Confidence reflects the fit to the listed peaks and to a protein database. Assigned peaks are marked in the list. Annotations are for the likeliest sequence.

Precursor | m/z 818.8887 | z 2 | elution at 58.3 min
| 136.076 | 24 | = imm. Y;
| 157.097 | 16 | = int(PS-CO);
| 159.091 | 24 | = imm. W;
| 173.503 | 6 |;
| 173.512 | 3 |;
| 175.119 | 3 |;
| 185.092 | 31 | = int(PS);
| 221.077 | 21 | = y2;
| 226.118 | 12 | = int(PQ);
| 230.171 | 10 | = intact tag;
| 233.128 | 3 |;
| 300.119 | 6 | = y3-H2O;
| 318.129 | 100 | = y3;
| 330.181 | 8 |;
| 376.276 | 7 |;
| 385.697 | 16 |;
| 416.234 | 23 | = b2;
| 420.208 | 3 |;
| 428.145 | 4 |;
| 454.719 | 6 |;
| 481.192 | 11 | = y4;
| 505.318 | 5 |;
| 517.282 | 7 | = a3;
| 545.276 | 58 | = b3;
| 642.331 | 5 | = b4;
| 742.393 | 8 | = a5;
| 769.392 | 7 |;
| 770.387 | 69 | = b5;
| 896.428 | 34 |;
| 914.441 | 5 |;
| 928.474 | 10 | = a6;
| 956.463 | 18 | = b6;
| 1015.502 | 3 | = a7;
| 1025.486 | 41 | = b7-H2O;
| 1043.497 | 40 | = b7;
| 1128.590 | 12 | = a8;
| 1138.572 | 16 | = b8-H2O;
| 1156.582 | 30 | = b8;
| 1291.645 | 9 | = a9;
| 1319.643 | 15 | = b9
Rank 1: [+229.1629]-ADEPQWSLYPSD
Probability: 99%
Alternatives: none
Modifications: a TMT 6/10/11-plex tag on the N-terminus; Precursor mass error: +0.5 ppm; Explained intensity: 85%; Cleavages seen: 9 of 11; From protein: Secretogranin-1 (CHGB, P05060); Taxon: Homo sapiens; Measured neutral mass: 1635.763 Da

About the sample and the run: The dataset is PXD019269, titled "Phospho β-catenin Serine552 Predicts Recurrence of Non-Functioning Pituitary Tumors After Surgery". The sample analysed here came from Homo sapiens. The sample was digested using trypsin. For these measurements the instrument was LTQ Orbitrap and fragmentation was done by HCD.